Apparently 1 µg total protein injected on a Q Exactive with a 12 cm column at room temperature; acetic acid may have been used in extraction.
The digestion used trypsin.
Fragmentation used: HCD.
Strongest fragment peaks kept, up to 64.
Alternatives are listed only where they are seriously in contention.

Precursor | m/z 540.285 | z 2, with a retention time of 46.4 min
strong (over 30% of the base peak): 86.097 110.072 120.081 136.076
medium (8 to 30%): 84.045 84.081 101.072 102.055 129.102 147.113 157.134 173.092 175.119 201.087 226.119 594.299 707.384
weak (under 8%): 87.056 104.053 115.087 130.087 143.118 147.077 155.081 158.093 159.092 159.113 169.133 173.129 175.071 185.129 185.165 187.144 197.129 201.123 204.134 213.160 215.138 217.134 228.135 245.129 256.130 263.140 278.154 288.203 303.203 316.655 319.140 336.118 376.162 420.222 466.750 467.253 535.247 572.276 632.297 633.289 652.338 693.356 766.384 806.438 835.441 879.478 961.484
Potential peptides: {"FPQLFTGNR": "85%"}
PTMs: none
Cleavages seen: 5 of 8
Interpreted peaks:
mz,ion
84.045,imm(Q-17)
86.097,imm(L/I)
87.056,imm(N)
101.072,imm(Q)
120.081,imm(F)
158.093,y1-17
175.119,y1
217.134,a2
245.129,b2
466.750,y8^2
467.253,y8^2 M+1
594.299,y5
707.384,y6
835.441,y7